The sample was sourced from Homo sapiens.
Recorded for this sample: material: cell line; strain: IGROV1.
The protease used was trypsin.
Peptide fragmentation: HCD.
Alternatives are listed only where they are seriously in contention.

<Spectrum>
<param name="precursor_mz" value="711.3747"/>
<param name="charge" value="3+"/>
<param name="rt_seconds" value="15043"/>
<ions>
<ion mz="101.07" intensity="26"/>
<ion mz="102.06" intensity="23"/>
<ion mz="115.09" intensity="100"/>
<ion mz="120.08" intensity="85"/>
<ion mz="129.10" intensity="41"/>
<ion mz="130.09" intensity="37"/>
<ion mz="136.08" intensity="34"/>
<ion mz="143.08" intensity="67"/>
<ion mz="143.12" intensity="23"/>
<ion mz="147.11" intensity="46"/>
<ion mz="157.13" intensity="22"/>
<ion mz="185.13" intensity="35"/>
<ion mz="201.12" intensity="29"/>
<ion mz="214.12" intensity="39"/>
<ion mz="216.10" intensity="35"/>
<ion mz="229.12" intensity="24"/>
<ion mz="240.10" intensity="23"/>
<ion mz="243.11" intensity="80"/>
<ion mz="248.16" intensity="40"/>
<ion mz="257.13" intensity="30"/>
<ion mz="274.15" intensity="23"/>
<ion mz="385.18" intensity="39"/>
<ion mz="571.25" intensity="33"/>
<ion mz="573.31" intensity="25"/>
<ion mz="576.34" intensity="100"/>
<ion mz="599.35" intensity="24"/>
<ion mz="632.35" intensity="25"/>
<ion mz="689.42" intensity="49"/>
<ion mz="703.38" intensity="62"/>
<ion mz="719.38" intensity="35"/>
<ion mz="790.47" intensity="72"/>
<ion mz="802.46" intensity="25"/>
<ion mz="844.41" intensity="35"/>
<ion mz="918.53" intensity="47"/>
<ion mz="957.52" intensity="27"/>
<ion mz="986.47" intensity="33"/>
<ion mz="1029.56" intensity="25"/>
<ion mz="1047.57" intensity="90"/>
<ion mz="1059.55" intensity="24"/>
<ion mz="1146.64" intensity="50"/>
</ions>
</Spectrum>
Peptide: [Carbamyl]-VNQWTTNVVEQTLSQLTK
Posterior probability: 0.99
Chemical formula: C92H150N26O32
Mass error: +5.3 ppm
Matched intensity: 68%
Protein: Dynein light chain Tctex-type 1 (DYNLT1, P63172)
Location: 39-56
Species: Homo sapiens
Residues the ladder does not order: W4-V8, S14-L16
Fragment matches: 115.09 = a1, 576.34 = y5, 1047.57 = y9, 243.11 = internal NQ, 790.47 = y7, 143.08 = b1, 1146.64 = y10, 689.42 = y6, 918.53 = y8, 147.11 = y1, 129.10 = y1-H2O, 248.16 = y2, 385.18 = b3, 214.12 = internal NV, 130.09 = y1-NH3, 216.10 = internal TN, 986.47 = b8, 257.13 = b2, 201.12 = internal LS, 101.07 = imm. Q, 1029.56 = y9-H2O, 229.12 = internal VE, 240.10 = b2-NH3, 102.06 = imm. E